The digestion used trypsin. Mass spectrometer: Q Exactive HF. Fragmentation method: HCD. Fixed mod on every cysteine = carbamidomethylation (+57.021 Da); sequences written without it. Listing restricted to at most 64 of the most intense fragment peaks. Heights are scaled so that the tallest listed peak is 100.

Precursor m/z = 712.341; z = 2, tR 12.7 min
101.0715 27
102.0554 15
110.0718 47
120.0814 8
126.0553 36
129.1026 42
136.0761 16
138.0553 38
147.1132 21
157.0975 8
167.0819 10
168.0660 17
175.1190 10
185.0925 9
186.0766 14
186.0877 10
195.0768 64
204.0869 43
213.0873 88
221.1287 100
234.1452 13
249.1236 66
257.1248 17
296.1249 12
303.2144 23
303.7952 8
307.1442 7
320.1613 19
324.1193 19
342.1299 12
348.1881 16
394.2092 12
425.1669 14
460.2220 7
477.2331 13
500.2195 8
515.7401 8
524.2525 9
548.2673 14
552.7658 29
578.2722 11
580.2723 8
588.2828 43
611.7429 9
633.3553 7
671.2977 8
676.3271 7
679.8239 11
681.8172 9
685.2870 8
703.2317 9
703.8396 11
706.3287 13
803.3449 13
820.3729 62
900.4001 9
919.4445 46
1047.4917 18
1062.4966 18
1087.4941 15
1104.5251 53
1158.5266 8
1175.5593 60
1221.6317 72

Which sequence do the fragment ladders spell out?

The 2+ precursor at m/z 712.341 corresponds to a neutral mass of 1422.667 Da.

y ladder, read from the C-terminal end, beginning with water plus a proton (19.018):
y1 147.1132: +128.0954 = K
y2 303.2144: +156.1012 = R
y4 578.2722: +275.0578 = a gap, perhaps C(+57.02) + D
y5 706.3287: +128.0565 = Q
y6 820.3729: +114.0442 = N
y7 919.4445: +99.0716 = V
y8 1047.4917: +128.0472 = Q
y9 1104.5251: +57.0334 = G
y10 1175.5593: +71.0342 = A
Last y -> MH+ (whole peptide): 248.12 = a gap, perhaps F + T

b series, N-terminal end first, starting from the mass of a proton (1.007):
b2 249.1236: +248.1163 = a gap, perhaps F + T
b3 320.1613: +71.0377 = A

Combined: (248.1163 Da)AGQVNQ(275.0578 Da)RK. These steps give only the mass of each gap.

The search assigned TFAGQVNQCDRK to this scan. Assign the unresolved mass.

TF weighs 248.116, for the gap of 248.1163.
C(cam)D weighs 275.058, for the gap of 275.0578.
Calculated mass 1422.667 Da; observed 1422.667 Da.

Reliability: 99%
Matched peaks: 101.0715 Q immonium, 120.0814 F immonium, 129.1026 y1-H2O+, 147.1132 y1+, 186.0877 internal GQ, 221.1287 a2+, 249.1236 b2+, 257.1248 internal AGQ, 303.2144 y2+, 320.1613 b3+, 460.2220 y7++, 515.7401 y8-NH3++, 524.2525 y8++, 552.7658 y9++, 578.2722 y4+, 588.2828 y10++, 706.3287 y5+, 803.3449 y6-NH3+, 820.3729 y6+, 919.4445 y7+, 1047.4917 y8+, 1087.4941 y9-NH3+, 1104.5251 y9+, 1158.5266 y10-NH3+, 1175.5593 y10+